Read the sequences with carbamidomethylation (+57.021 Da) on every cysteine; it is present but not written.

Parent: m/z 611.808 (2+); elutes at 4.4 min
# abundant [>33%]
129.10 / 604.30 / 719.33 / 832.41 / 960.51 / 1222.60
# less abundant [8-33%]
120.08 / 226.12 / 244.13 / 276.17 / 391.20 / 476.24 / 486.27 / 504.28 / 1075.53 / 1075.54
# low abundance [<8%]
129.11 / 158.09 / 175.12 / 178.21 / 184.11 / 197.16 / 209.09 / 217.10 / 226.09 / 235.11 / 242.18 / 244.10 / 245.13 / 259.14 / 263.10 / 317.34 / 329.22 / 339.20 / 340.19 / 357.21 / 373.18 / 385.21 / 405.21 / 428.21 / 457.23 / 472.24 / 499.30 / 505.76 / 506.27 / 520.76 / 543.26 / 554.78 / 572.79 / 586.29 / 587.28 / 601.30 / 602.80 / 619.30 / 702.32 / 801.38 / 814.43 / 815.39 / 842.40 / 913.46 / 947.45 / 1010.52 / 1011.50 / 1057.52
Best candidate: FDKLDQAETR (firm, 99%)
PTMs: none
Explained intensity: 79%
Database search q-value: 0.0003
Residues the ladder does not order: none
Peak assignments: Imm-F (120.08), Imm-R (129.11), y1-NH3 (158.09), y1 (175.12), a2 (235.11), internal KL (242.18), internal DK (244.13), y2-NH3 (259.14), b2 (263.10), y2 (276.17), internal DKL (357.21), b3-H2O (373.18), b3 (391.20), y3 (405.21), y8-NH3++ (472.24), y4 (476.24), b4-H2O (486.27), b4 (504.28), y5-H2O (586.29), y5-NH3 (587.28), b5-H2O (601.30), parent-H2O++ (602.80), y5 (604.30), y6 (719.33), b7-NH3 (801.38), y7-NH3 (815.39), y7 (832.41), b8 (947.45), y8 (960.51), y9-H2O (1057.52), y9 (1075.54), parent (1222.60)

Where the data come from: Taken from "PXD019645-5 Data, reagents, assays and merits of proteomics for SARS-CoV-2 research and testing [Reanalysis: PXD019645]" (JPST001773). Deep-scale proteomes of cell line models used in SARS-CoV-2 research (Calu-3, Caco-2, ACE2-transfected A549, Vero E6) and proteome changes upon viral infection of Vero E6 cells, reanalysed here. The digestion used trypsin. For these measurements the instrument was Orbitrap Fusion Lumos.